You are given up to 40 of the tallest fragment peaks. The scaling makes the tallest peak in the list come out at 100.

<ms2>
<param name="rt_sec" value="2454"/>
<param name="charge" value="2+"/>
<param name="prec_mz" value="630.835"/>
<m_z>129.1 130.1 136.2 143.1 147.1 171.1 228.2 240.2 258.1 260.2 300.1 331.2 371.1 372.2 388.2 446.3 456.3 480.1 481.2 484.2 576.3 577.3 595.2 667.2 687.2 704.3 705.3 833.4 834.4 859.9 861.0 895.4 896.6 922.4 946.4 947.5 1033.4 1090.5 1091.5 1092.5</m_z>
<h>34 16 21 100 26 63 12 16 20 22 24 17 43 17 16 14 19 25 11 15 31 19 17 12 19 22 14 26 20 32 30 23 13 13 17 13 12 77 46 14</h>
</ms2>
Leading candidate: AVGSIEQGMGALK, 70%; else AVGSLEQGMGALK, 30%
The sequence fits with Ile and with Leu.
Observed mass: 1259.655 Da
Identified fragments (best match): y1 = 147.1 | y2 = 260.2 | y3 = 331.2 | y4 = 388.2 | y6 = 576.3 | y7 = 704.3 | y8 = 833.4 | y9 = 946.4 | y10 = 1033.4 | y11 = 1090.5 | b2 = 171.1 | b3 = 228.2 | y1-H2O = 129.1 | y7-NH3 = 687.2 | a2 = 143.1 | y9 13C = 947.5 | y11 13C = 1091.5

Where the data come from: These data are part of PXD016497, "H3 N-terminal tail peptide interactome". The sample material stems from Xenopus laevis. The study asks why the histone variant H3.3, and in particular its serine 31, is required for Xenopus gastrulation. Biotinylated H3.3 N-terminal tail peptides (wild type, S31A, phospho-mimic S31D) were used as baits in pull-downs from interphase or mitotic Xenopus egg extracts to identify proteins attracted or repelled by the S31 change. Experimental condition: material: egg extract; extract: biotinylated H3.3 N-terminal tail peptide pull-down, streptavidin beads. Enzymatic digestion was performed using trypsin. MS2 spectra: HCD, acquired on Orbitrap Fusion. MS2 resolution: low (0.5 m/z tolerance).